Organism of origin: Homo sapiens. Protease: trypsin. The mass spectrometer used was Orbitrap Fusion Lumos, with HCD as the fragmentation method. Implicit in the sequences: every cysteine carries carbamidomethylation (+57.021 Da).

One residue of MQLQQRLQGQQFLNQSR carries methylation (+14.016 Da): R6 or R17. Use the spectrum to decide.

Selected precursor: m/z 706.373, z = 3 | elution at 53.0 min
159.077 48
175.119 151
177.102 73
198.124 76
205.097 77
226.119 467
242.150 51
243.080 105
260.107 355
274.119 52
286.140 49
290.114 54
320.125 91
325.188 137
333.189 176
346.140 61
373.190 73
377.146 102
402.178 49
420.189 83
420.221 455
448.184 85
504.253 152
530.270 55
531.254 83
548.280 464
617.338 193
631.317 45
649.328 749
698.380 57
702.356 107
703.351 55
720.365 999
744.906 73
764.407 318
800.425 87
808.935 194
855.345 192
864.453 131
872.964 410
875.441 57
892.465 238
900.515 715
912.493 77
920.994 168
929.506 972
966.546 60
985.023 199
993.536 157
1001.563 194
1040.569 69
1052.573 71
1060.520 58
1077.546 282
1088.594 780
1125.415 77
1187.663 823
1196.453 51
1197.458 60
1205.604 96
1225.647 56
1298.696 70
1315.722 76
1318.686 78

R6 bears the modification, and the peptide is MQLQQR(me)LQGQQFLNQSR. Judged by y6 at 764.407, y7 at 892.465 and y9 at 1077.546, the fit is to R6 and not to R17.

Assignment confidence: probable
Annotation: 175.12 -> y1, 243.08 -> b2-NH3, 260.11 -> b2, 373.19 -> b3, 504.25 -> y4, 530.27 -> y9-H2O++, 617.34 -> y5, 744.91 -> y12++, 764.41 -> y6, 800.43 -> y13-NH3++, 808.94 -> y13++, 864.45 -> b14++, 872.96 -> y14++, 875.44 -> y7-NH3, 892.47 -> y7, 920.99 -> y15-NH3++, 929.51 -> y15++, 985.02 -> y16-NH3++, 993.54 -> y16++, 1040.57 -> b8, 1060.52 -> y9-NH3, 1077.55 -> y9, 1205.60 -> y10, 1225.65 -> b10, 1318.69 -> y11